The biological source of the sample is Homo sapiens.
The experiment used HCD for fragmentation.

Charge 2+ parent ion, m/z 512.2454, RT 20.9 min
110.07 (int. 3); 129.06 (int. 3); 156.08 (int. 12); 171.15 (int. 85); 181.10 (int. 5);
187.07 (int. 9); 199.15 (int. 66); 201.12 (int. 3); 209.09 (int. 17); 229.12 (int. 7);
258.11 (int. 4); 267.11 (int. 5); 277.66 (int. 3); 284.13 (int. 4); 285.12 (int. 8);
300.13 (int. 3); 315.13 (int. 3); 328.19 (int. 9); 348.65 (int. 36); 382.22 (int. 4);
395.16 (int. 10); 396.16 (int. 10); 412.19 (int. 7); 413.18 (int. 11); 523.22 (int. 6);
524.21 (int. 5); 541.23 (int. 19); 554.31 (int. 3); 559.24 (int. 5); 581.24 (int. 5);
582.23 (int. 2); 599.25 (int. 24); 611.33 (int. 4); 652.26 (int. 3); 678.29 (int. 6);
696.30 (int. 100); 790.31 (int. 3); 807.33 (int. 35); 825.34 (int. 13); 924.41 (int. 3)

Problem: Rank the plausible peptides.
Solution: VVEPGEQEH (99%)

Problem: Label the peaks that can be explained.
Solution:
110.07  immonium H
156.08  y1
171.15  a2
187.07  GE internal
199.15  b2
201.12  VE-CO internal
229.12  VE internal
258.11  EQ internal
267.11  y2-H2O
284.13  EPG internal
285.12  y2
300.13  y5^2+
315.13  GEQ internal
328.19  b3
348.65  y6^2+
396.16  y3-NH3
412.19  PGEQ internal
413.18  y3
524.21  y4-H2O
541.23  PGEQE internal
581.24  y5-H2O
599.25  y5
678.29  y6-H2O
696.30  y6
807.33  y7-H2O
825.34  y7
924.41  y8

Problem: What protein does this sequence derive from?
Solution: Semaphorin-7A (SEMA7A, O75326), residues 439 to 447.